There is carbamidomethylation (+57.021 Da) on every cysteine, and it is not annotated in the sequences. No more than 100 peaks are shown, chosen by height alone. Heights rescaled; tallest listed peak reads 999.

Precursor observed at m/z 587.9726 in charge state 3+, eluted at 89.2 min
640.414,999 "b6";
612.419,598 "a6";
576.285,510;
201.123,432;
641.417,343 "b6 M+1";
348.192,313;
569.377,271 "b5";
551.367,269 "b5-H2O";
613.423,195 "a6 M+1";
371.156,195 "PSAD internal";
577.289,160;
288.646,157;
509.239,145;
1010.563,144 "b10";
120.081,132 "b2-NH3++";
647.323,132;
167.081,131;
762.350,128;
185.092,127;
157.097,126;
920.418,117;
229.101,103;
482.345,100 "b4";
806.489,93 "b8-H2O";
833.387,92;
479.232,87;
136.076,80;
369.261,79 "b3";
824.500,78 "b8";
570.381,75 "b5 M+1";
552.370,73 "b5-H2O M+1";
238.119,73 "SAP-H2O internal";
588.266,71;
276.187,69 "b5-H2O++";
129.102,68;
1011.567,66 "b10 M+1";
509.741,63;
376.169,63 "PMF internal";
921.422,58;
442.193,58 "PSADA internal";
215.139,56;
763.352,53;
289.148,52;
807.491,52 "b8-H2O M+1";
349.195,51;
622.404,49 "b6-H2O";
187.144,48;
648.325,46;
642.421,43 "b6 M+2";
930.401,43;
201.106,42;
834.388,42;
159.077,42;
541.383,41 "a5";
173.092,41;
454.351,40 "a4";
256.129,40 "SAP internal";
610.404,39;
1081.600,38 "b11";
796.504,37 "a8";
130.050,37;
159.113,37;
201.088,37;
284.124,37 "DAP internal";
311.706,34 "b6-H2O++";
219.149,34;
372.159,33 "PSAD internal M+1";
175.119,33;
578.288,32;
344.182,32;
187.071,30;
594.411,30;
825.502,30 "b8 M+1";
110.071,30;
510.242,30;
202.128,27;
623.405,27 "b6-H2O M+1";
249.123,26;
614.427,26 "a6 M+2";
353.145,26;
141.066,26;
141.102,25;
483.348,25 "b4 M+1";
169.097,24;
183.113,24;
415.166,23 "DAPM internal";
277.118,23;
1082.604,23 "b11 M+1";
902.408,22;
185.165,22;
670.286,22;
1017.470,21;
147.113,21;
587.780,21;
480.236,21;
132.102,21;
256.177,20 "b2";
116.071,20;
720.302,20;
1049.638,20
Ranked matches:
* RVIISAPSADAPMFVMG [very high, 99%]
Molecular formula: C78H128N20O22S2
Calculated mass: 1760.8953 Da
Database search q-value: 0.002
Specificity: one end was not made by the enzyme
Stretches of unproven order: R1-V2, P7-S8, A9-D10, P12-G17

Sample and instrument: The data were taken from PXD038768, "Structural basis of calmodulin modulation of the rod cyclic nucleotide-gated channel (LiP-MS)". In terms of species, the sample is from Bos taurus. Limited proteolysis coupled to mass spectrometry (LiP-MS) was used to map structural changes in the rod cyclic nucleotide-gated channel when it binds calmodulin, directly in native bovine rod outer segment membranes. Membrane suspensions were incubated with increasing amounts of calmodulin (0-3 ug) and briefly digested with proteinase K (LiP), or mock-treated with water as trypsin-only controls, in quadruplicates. Conditions of this sample: material: rod outer segment membranes. The proteins underwent trypsin digestion. The spectra come from Orbitrap Exploris 480, and fragmentation was by HCD.